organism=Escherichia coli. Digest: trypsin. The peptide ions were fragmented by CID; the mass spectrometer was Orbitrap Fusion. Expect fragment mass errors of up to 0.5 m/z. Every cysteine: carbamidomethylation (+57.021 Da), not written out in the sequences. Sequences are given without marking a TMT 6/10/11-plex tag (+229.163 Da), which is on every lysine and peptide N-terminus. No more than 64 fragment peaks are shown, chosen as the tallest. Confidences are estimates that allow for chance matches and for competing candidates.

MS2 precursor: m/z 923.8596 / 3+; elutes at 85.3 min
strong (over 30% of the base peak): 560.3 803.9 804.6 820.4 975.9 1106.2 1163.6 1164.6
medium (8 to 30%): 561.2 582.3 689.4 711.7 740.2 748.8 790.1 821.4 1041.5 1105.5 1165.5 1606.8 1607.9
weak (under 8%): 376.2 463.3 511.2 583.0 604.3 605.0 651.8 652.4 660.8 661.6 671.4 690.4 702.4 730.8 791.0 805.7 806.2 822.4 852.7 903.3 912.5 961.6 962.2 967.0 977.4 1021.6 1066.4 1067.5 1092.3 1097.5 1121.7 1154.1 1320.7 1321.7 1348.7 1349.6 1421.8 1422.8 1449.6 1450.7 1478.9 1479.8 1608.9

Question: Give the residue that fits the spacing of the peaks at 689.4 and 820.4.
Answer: That is a gap of 131.0, so it matches methionine (M) (residue mass 131.0).

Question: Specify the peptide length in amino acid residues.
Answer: Number of residues: 19.

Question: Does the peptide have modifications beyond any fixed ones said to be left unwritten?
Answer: The answer is no.

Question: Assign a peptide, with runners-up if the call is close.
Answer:
  KFTGEVSLTGQPFVMEPSK - confident

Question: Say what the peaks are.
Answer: 376.2 -> y(1), 463.3 -> y(2), 560.3 -> y(3), 689.4 -> y(4), 820.4 -> y(5), 1066.4 -> y(7), 1163.6 -> y(8), 582.3 -> y(8)++, 1348.7 -> y(10), 1449.6 -> y(11), 1021.6 -> b(5), 604.3 -> b(7)++, 1320.7 -> b(8), 660.8 -> b(8)++, 1421.8 -> b(9), 711.7 -> b(9)++, 1478.9 -> b(10), 740.2 -> b(10)++, 1606.8 -> b(11), 803.9 -> b(11)++, 975.9 -> b(14)++, 1041.5 -> b(15)++, 1105.5 -> b(16)++, 1154.1 -> b(17)++, 671.4 -> y(4)-H2O, 702.4 -> b(9)-H2O++, 730.8 -> b(10)-H2O++, 690.4 -> y(4) M+1, 821.4 -> y(5) M+1, 1067.5 -> y(7) M+1, 1164.6 -> y(8) M+1, 1321.7 -> b(8) M+1, 1349.6 -> y(10) M+1, 1450.7 -> y(11) M+1, 1607.9 -> b(11) M+1

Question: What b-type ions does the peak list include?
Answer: b5, b7, b8, b9, b10, b11, b14, b15, b16 and b17.